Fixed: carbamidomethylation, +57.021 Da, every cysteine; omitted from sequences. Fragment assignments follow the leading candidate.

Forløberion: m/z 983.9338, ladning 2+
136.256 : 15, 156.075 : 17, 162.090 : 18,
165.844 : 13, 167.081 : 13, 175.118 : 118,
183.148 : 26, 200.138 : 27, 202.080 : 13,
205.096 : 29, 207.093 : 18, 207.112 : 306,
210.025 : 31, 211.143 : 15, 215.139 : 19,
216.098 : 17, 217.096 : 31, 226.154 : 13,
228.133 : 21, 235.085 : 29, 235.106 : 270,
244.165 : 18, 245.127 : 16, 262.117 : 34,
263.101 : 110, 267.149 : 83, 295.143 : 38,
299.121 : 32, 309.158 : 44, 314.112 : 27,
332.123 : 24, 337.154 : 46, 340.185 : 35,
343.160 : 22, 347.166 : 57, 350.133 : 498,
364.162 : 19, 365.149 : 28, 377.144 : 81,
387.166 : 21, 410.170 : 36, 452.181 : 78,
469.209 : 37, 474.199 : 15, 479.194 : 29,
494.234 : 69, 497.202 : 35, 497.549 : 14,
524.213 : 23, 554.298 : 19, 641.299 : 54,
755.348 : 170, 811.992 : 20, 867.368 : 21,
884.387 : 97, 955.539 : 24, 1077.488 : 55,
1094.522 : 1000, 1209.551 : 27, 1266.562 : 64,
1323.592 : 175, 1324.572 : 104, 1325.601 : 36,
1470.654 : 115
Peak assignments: 175.12 y1 | 347.17 y3 | 494.23 y4 | 641.30 y5 | 755.35 y6 | 884.39 y7 | 1094.52 y9 | 1209.55 y10 | 1266.56 y11 | 1323.59 y12 | 1470.65 y13 | 235.11 b2 | 350.13 b3 | 497.20 b4 | 867.37 y7-NH3 | 1077.49 y9-NH3 | 217.10 b2-H2O | 332.12 b3-H2O | 479.19 b4-H2O | 207.11 a2 | 469.21 a4 | 183.15 PL-CO internal | 205.10 FG internal | 211.14 PL internal | 262.12 NF internal | 263.10 FD internal | 267.15 FF-CO internal | 295.14 FF internal | 340.19 PLE internal | 377.14 FGGD internal | 410.17 FDF internal
Likeliest peptide: SFDFFGGDPLENFFGDR [secure]
PTMs: none
Elemental formula: C92H119N21O28
Share of listed intensity explained: 81%
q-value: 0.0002
Protein's organism: Mus musculus
Precursor neutral mass: 1965.853 Da
Peptide ends: one end was not made by the enzyme

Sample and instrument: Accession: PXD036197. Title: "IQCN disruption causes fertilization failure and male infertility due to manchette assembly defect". Species: Mus musculus. The digesting enzyme was trypsin. Mass spectrometer: Q Exactive HF. These are deconvoluted peaks, so an ion of higher charge, the precursor included, can appear at its 1+ m/z.